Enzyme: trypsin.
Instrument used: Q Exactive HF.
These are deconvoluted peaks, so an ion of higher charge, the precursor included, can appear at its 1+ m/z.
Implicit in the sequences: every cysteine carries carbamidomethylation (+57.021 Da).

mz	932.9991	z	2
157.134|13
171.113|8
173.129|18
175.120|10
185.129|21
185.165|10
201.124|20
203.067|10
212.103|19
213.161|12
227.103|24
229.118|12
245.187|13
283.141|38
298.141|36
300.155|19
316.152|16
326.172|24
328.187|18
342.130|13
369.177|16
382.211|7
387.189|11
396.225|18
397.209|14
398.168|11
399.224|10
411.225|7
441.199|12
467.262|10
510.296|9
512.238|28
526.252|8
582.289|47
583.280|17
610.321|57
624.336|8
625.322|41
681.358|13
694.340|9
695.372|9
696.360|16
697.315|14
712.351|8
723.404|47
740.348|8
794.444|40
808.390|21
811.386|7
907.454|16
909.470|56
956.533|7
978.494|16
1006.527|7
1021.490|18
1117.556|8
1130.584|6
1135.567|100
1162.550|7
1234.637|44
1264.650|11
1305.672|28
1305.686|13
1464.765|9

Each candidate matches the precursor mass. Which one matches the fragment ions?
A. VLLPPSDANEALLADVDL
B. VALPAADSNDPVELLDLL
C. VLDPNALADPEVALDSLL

VLDPNALADPEVALDSLL, labeled C.

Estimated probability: 0.99
What each peak is: 185.17 is a2; 213.16 is b2; 245.19 is y2; 283.14 is int. PNA; 298.14 is int. LDS-H2O; 300.16 is int. LAD; 316.15 is int. LDS; 326.17 is int. LDP; 328.19 is b3; 342.13 is int. DPE; 387.19 is int. ALDS; 396.23 is int. PNAL; 397.21 is int. LADP; 398.17 is int. DPNA; 399.22 is int. VALD; 441.20 is int. DPEV; 467.26 is int. PNALA; 510.30 is int. PEVAL; 582.29 is int. PNALAD; 610.32 is b6; 625.32 is int. PEVALD; 723.40 is b7; 794.44 is b8; 909.47 is b9; 956.53 is y9; 1006.53 is b10; 1117.56 is b11-H2O; 1135.57 is b11; 1234.64 is b12; 1305.67 is b13